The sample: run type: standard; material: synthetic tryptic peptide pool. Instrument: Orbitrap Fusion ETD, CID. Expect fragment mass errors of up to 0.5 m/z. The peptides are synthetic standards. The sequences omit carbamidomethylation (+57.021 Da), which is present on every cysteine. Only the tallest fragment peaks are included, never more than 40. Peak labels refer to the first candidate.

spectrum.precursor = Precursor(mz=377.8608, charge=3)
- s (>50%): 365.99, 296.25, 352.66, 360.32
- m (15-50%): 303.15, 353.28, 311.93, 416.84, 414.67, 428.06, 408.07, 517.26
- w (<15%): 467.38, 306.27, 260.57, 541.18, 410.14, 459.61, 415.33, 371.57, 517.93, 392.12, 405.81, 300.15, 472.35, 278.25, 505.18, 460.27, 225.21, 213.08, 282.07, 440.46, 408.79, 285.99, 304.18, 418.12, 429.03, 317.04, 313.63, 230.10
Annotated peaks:
mz,ion
260.57,y4^2
282.07,b3-H2O
296.25,y5^2
300.15,b3
311.93,y2 or y8^3
352.66,y6^2
410.14,b4-H2O
416.84,y7^2
428.06,b4
429.03,b4+i
467.38,y8^2
541.18,b5
Proposed sequence: (-17.03)-QSTQLAAHHR, 0.98
PTMs: cyclisation to pyroglutamate on the N-terminus | Elemental formula: C47H74N18O15 | Theoretical neutral mass: 1130.5581 Da | Bonds covered: 5 of 9 | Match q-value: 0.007 | Residues whose order the peaks leave open: Q1-S2, A7-R10